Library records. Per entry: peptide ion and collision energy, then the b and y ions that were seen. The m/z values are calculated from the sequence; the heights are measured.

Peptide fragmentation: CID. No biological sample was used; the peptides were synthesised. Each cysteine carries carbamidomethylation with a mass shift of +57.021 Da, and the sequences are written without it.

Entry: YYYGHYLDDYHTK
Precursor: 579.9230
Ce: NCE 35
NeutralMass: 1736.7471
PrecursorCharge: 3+
x: [193.113, 248.160, 274.645, 327.134, 332.158, 342.642, 385.219, 389.672, 424.174, 446.214, 480.716, 490.197, 527.746, 538.230, 547.219, 548.283, 596.275, 624.786, 663.310, 677.275, 684.278, 745.804, 778.337, 787.849, 796.328, 847.341, 891.421, 960.425, 1054.484, 1075.452, 1190.479, 1191.543, 1248.564, 1353.542]
i: [1, 3, 3, 37, 6, 1, 3, 3, 2, 2, 4, 4, 4, 5, 1, 14, 18, 26, 10, 1, 5, 7, 26, 100, 5, 2, 9, 1, 7, 2, 2, 1, 1, 1]
ann: ["y3 2+", "y2", "y4 2+", "b2", "y5 2+", "b5 2+", "y3", "y6 2+", "b6 2+", "y7 2+", "b7 2+", "b3", "y8 2+", "b8 2+", "b4", "y4", "y9 2+", "y10 2+", "y5", "b10 2+", "b5", "b11 2+", "y6", "y12 2+", "b12 2+", "b6", "y7", "b7", "y8", "b8", "b9", "y9", "y10", "b10"]

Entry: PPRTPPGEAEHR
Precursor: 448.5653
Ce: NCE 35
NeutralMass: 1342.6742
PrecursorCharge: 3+
x: [156.593, 175.119, 176.111, 195.113, 221.114, 226.634, 256.632, 275.161, 312.178, 321.154, 323.687, 351.214, 352.198, 398.191, 416.719, 441.220, 452.238, 452.262, 497.241, 512.258, 516.759, 549.314, 575.292, 585.289, 623.818, 641.300, 646.367, 698.322, 703.389, 795.374, 832.431, 892.427, 903.468, 993.475, 1032.511]
i: [2, 12, 2, 1, 1, 1, 8, 2, 37, 3, 4, 2, 5, 4, 39, 22, 2, 2, 3, 29, 34, 7, 4, 16, 100, 5, 1, 17, 2, 5, 5, 1, 1, 1, 2]
ann: ["y2 2+", "y1", "b3 2+", "b2", "y3 2+", "b4 2+", "y4 2+", "b5 2+", "y2", "y5 2+", "b6 2+", "b3", "b7 2+", "y7 2+", "b8 2+", "y3", "b9 2+", "b4", "y9 2+", "y4", "b10 2+", "b5", "y10 2+", "b11 2+", "y11 2+", "y5", "b6", "y6", "b7", "y7", "b8", "y8", "b9", "y9", "b10"]

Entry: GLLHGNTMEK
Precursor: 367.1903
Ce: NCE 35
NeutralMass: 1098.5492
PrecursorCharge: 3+
x: [147.113, 171.113, 204.102, 211.132, 254.625, 276.155, 284.197, 296.664, 311.647, 340.158, 347.188, 407.196, 408.687, 412.708, 421.256, 465.229, 477.229, 478.277, 508.244, 521.771, 592.320, 679.308, 693.368, 824.408]
i: [2, 26, 1, 1, 2, 2, 1, 1, 1, 1, 2, 3, 5, 1, 1, 100, 1, 1, 2, 1, 1, 2, 1, 1]
ann: ["y1", "b2", "y3 2+", "b4 2+", "y4 2+", "y2", "b3", "b6 2+", "y5 2+", "y6 2+", "b7 2+", "y3", "y7 2+", "b8 2+", "b4", "y8 2+", "b9 2+", "b5", "y4", "y9 2+", "b6", "y6", "b7", "b8"]

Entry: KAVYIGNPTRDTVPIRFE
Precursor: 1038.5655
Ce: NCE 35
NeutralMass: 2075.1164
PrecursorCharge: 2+
x: [295.129, 299.208, 451.230, 462.271, 564.314, 566.809, 575.355, 608.328, 617.333, 632.377, 661.367, 665.859, 708.386, 722.881, 746.420, 751.392, 756.912, 760.435, 807.934, 813.454, 843.472, 861.483, 889.465, 891.505, 938.999, 944.520, 965.039, 974.518, 976.510, 1100.621, 1132.611, 1215.648, 1233.659, 1316.696, 1330.711, 1415.764, 1444.754, 1501.776, 1512.817, 1614.860, 1625.901, 1777.923, 1876.992, 1948.029]
i: [1, 1, 2, 2, 1, 1, 5, 1, 1, 2, 20, 2, 1, 3, 5, 2, 2, 8, 2, 2, 7, 100, 4, 20, 4, 2, 19, 43, 11, 7, 1, 100, 3, 5, 3, 22, 1, 1, 1, 1, 2, 1, 1, 1]
ann: ["y2", "b3", "y3", "b4", "y4", "y9 2+", "b5", "b11 2+", "y10 2+", "b6", "y5", "y11 2+", "b13 2+", "y12 2+", "b7", "y13 2+", "b14 2+", "y6", "y14 2+", "b15 2+", "b8", "y7", "y15 2+", "b16 2+", "y16 2+", "b9", "b17 2+", "y17 2+", "y8", "b10", "y9", "b11", "y10", "b12", "y11", "b13", "y12", "y13", "b14", "y14", "b15", "y15", "y16", "y17"]